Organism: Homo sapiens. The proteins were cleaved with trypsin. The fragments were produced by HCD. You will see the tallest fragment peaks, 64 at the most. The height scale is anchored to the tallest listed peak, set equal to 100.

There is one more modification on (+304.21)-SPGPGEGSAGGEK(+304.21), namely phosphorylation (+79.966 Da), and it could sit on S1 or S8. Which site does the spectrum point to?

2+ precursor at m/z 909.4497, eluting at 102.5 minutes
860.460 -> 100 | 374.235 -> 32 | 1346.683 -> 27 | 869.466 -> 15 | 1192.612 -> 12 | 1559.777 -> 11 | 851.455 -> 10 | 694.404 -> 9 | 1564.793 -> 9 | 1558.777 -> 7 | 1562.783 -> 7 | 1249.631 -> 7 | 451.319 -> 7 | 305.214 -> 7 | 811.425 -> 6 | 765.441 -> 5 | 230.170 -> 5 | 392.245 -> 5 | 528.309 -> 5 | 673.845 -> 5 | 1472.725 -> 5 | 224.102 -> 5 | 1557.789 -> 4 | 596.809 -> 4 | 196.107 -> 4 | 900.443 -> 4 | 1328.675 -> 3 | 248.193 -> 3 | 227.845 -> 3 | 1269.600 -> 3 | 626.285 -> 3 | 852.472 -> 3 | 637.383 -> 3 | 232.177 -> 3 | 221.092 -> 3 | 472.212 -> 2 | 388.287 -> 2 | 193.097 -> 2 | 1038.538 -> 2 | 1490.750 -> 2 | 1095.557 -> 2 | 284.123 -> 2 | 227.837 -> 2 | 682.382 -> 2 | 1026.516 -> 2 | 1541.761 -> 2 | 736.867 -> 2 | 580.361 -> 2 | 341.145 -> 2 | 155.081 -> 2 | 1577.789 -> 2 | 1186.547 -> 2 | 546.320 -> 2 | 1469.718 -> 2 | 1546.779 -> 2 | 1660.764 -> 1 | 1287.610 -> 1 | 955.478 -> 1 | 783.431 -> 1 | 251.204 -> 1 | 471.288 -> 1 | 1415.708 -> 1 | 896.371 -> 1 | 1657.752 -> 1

The site is S1: (+304.21)-S(+79.97)PGPGEGSAGGEK(+304.21). On the basis of y(10) at 1192.612, y(11) at 1249.631 and y(12) at 1346.683, the site that fits is S1, not S8.

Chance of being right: 99%
Fragment ions: 451.32 is y(1) +K(+304.21), 580.36 is y(2) +E, 637.38 is y(3) +G, 694.40 is y(4) +G, 765.44 is y(5) +A, 852.47 is y(6) +S, 1038.54 is y(8) +EG, 1095.56 is y(9) +G, 1192.61 is y(10) +P, 596.81 is y(10)^2, 1249.63 is y(11) +G, 1346.68 is y(12) +P, 673.85 is y(12)^2, 472.21 is b(1) +(+304.21)-S(+79.97), 626.29 is b(3) +PG, 1328.68 is y(12)-H2O, 471.29 is b(2)-H3PO4, 528.31 is b(3)-H3PO4, 682.38 is b(5)-H3PO4, 811.43 is b(6)-H3PO4, 955.48 is b(8)-H3PO4, 1026.52 is b(9)-H3PO4, 1269.60 is b(12)-H3PO4, 860.46 is p-H3PO4^2, 900.44 is p-H2O^2, 155.08 is int(PG), 284.12 is int(PGE), 341.15 is int(GPGE), 305.21 is cleaved tag